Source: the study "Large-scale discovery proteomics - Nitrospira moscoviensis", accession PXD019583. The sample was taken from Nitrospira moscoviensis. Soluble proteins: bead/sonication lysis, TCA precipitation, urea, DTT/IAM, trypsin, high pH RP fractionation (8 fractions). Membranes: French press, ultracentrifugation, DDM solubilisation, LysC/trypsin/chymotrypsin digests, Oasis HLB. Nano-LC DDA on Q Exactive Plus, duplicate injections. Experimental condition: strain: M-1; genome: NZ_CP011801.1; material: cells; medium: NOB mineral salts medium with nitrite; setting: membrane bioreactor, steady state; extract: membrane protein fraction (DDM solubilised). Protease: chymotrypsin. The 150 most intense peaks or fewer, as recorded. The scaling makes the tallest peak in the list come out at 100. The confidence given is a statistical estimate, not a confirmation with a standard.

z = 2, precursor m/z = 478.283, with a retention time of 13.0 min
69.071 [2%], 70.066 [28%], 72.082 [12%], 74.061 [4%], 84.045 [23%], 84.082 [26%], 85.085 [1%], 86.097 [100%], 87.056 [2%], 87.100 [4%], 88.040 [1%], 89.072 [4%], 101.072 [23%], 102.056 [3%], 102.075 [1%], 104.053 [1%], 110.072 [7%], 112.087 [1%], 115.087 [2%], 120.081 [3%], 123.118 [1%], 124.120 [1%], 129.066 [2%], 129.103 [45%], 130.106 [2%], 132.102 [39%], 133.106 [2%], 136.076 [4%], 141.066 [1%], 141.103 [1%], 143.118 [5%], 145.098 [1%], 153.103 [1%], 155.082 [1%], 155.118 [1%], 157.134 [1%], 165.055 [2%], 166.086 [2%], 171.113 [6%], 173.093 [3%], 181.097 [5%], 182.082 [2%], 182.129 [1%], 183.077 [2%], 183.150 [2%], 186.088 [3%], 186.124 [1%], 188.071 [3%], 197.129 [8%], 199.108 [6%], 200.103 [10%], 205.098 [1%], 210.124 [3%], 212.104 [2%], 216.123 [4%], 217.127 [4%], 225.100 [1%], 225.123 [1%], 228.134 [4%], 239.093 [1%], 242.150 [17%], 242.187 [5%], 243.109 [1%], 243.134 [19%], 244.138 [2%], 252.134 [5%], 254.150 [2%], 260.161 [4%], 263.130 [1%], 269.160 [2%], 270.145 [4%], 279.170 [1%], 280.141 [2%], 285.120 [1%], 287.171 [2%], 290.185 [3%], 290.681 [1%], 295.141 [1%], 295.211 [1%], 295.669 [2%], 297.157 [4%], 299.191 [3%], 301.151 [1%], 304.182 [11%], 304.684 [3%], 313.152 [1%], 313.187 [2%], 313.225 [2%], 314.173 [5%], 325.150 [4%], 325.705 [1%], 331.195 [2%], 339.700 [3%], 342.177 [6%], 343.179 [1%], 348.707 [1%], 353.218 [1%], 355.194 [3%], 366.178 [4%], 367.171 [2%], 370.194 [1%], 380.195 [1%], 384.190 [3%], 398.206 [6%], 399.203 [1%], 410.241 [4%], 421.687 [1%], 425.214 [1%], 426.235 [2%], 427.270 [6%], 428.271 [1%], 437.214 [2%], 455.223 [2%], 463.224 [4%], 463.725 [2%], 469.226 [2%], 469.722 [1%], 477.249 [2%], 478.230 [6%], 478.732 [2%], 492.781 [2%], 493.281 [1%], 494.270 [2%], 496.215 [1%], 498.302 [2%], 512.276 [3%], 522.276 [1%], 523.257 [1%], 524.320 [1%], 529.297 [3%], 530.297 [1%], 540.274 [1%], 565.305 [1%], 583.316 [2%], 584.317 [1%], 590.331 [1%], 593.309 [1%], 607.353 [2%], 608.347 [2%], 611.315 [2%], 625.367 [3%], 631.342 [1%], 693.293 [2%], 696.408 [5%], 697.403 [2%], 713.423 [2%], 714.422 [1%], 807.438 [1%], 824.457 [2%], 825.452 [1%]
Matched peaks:
132.102	y1 +L
260.161	y2 +Q
331.195	y3 +A
529.297	y5 +PT
242.187	b2 +IK
313.225	b3 +A
427.270	b4 +N
524.320	b5 +P
625.367	b6 +T
313.187	b6++
696.408	b7 +A
348.707	b7++
824.457	b8 +Q
242.150	y2-H2O
243.134	y2-NH3
314.173	y3-NH3
512.276	y5-NH3
295.211	b3-H2O
410.241	b4-NH3
254.150	b5-NH3++
607.353	b6-H2O
608.347	b6-NH3
304.182	b6-H2O++
339.700	b7-H2O++
807.438	b8-NH3
145.098	internal TA-CO
155.082	internal TA-H2O
171.113	internal PT-CO
173.093	internal TA
181.097	internal PT-H2O
186.088	internal AN
199.108	internal PT
200.103	internal AQ
212.104	internal NP
252.134	internal PTA-H2O
270.145	internal PTA
295.141	internal NPT-H2O
301.151	internal TAQ
313.152	internal NPT
384.190	internal ANPT
398.206	internal PTAQ
70.066	imm(P)
74.061	imm(T)
84.045	imm(Q-NH3)
84.082	imm(K-NH3)
86.097	imm(L/I)
87.056	imm(N)
101.072	imm(Q)
85.085	imm(K-NH3) M+1
87.100	imm(L/I) M+1
102.075	imm(Q) M+1
133.106	y1 M+1
244.138	y2-NH3 M+1
304.684	b6-H2O++ M+1
428.271	b4 M+1
530.297	y5 M+1
ID: IKANPTAQL
How sure: 0.99
Other contenders: none
PTMs: none
Molecular formula: C42H74N12O13
Calculated monoisotopic mass: 954.5498 Da
Intensity explained: 63%
Bonds covered: 7 of 8
Protein: Peptidoglycan-associated protein (pal, A0A0K2GHI3)
Location: 164-172
Protein's organism: Nitrospira moscoviensis
Neutral mass: 954.551 Da